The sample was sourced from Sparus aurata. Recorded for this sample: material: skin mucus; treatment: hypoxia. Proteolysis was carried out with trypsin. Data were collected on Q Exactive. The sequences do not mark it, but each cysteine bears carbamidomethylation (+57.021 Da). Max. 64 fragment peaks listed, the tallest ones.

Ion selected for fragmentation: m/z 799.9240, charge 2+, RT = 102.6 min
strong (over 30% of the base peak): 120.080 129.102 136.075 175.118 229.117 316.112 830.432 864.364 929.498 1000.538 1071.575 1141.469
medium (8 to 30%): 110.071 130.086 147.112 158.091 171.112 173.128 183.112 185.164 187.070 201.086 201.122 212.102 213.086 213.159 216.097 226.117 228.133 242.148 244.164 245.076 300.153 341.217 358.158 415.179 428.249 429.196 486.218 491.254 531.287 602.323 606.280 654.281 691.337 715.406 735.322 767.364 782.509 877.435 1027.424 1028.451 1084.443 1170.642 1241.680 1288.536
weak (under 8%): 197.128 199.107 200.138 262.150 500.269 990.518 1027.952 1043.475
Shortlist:
#1 LDEAVAAVDLAQVER, probability 99%
Molecular formula: C68H115N19O25
Precursor error: +1.4 ppm
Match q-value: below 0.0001
Protein match: Conserved oligomeric Golgi complex subunit 4 (COG4, A0A671UC72)
Residues the ladder does not order: L1-D2, Q12-E14
Fragment matches:
158.091  y(1)-NH3
175.118  y(1)
201.122  a(2)
229.117  b(2)
242.148  internal-AVA
300.153  internal-EAV
316.112  internal-DEA
358.158  b(3)
415.179  internal-DEAV
429.196  b(4)
531.287  y(4)
602.323  y(5)
715.406  y(6)
830.432  y(7)
929.498  y(8)
1000.538  y(9)
1071.575  y(10)
1170.642  y(11)
1241.680  y(12)
Another precursor seems to contribute: VLQPPGGGSSNLFGGYEEDSAASR, 3+, precursor 799.04. Ions: b(2) 213.159, y(2) 262.150, b(3) 341.217, y(5) 491.254, y(6) 606.280, y(7) 735.322, y(8) 864.364, y(9) 1027.424, y(10) 1084.443, y(11) 1141.469, y(12) 1288.536